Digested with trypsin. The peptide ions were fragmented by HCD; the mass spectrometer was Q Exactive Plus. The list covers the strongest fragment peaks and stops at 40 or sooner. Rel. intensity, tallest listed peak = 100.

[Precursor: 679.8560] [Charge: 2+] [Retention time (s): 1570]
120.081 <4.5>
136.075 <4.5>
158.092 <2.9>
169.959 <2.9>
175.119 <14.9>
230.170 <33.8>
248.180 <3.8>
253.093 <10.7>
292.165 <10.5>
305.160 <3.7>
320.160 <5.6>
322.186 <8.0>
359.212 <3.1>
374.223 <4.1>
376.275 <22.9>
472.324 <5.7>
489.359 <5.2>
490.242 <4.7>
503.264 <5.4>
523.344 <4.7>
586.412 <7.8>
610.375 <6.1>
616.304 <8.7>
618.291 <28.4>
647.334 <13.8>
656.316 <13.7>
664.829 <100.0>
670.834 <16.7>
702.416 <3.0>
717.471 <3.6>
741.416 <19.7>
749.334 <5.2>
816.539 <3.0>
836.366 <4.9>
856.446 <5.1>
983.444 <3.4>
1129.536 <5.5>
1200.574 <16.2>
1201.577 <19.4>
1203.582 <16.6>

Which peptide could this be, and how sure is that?
[+229.1629]-GSEDMSFK[+229.1629]
Est. probability: 99%

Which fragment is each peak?
F immonium 120.08
whole tag 230.17
b2 374.22
y1 376.28
b3 503.26
y2 523.34
y3 610.38
b4 618.29
y4 741.42
b5 749.33
b6 836.37
y5 856.45
b7 983.44

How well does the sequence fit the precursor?
theoretical_mz=679.8550; error=+1.5 ppm.

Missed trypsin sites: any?
Missed sites: 0.

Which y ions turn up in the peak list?
y1, y2, y3, y4 and y5.